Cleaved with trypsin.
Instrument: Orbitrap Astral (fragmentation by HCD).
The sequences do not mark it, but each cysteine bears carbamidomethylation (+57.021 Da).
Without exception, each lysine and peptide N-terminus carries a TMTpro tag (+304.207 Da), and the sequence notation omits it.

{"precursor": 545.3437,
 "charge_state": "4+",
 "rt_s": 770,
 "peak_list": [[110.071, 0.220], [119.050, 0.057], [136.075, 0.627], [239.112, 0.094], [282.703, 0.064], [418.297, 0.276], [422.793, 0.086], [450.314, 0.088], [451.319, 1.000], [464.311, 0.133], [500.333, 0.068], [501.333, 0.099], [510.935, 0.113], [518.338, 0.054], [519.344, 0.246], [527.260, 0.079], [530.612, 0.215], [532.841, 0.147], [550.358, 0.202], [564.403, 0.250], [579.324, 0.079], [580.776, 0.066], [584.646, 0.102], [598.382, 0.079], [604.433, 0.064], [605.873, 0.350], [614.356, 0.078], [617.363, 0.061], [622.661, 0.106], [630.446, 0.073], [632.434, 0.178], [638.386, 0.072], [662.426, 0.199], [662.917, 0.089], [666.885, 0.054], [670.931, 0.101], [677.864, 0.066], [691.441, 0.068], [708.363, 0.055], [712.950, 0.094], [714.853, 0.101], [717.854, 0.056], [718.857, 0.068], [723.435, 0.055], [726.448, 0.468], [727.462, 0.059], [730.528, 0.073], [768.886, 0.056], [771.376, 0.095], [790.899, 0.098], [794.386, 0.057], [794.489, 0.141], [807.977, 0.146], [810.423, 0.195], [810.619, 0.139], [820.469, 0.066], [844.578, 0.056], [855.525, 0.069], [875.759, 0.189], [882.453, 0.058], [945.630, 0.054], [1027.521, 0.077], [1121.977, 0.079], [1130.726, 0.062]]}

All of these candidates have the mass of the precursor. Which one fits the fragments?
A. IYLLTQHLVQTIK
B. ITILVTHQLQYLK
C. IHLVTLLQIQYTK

The peptide is ITILVTHQLQYLK (B). b and y ion matches: 5 for A, 15 for B and 2 for C.

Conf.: confident
Assigned peaks: 110.071 -> imm. H | 136.075 -> imm. Y | 239.112 -> int. TH | 282.703 -> y2^2+ | 418.297 -> b1 | 451.319 -> y1 | 501.333 -> b2-H2O | 519.344 -> b2 | 532.841 -> b7-H2O^2+ | 564.403 -> y2 | 604.433 -> a3 | 605.873 -> b8^2+ | 617.363 -> y7^2+ | 632.434 -> b3 | 662.426 -> b9^2+ | 726.448 -> b10^2+ | 727.462 -> y3 | 807.977 -> b11^2+ | 844.578 -> b5 | 855.525 -> y4 | 945.630 -> b6